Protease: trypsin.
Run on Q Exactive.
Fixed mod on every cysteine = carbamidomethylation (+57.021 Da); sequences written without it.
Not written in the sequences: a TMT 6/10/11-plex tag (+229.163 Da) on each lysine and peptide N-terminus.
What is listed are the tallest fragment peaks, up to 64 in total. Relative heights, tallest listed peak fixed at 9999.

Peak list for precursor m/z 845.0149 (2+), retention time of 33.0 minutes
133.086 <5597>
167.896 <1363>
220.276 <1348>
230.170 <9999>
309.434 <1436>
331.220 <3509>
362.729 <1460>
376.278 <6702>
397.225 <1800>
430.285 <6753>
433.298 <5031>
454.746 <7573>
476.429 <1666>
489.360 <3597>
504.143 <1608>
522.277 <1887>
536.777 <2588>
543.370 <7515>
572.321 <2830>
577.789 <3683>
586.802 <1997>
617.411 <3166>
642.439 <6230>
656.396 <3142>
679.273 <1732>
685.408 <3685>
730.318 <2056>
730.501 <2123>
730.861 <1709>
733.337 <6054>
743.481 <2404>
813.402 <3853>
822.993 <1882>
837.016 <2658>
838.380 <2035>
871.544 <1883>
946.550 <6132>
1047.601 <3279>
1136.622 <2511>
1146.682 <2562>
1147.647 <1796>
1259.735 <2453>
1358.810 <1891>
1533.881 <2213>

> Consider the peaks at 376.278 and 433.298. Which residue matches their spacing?
The gap equals 57.020 and corresponds to glycine (G), which has a residue mass of 57.021.

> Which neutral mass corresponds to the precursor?
Using (m/z − 1.00728) × 2, the mass is 1688.015 Da.

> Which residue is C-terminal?
K = lysine.

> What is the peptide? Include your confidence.
TVIVTGANTGIGK (confidence 0.99)

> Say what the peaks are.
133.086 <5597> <unassigned>
167.896 <1363> <unassigned>
220.276 <1348> <unassigned>
230.170 <9999> <tag ion>
309.434 <1436> <unassigned>
331.220 <3509> <b1>
362.729 <1460> <unassigned>
376.278 <6702> <y1>
397.225 <1800> <unassigned>
430.285 <6753> <b2>
433.298 <5031> <y2>
454.746 <7573> <unassigned>
476.429 <1666> <unassigned>
489.360 <3597> <unassigned>
504.143 <1608> <unassigned>
522.277 <1887> <unassigned>
536.777 <2588> <unassigned>
543.370 <7515> <b3>
572.321 <2830> <unassigned>
577.789 <3683> <unassigned>
586.802 <1997> <unassigned>
617.411 <3166> <unassigned>
642.439 <6230> <b4>
656.396 <3142> <unassigned>
679.273 <1732> <unassigned>
685.408 <3685> <unassigned>
730.318 <2056> <unassigned>
730.501 <2123> <unassigned>
730.861 <1709> <unassigned>
733.337 <6054> <unassigned>
743.481 <2404> <b5>
813.402 <3853> <unassigned>
822.993 <1882> <unassigned>
837.016 <2658> <unassigned>
838.380 <2035> <unassigned>
871.544 <1883> <b7>
946.550 <6132> <y8>
1047.601 <3279> <y9>
1136.622 <2511> <unassigned>
1146.682 <2562> <y10>
1147.647 <1796> <unassigned>
1259.735 <2453> <y11>
1358.810 <1891> <y12>
1533.881 <2213> <unassigned>

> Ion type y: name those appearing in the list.
y1, y2, y8, y9, y10, y11 and y12.

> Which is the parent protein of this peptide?
Retinol dehydrogenase 13 (Rdh13, Q8CEE7), residues 40 to 52.

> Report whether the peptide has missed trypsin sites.
No missed cleavages.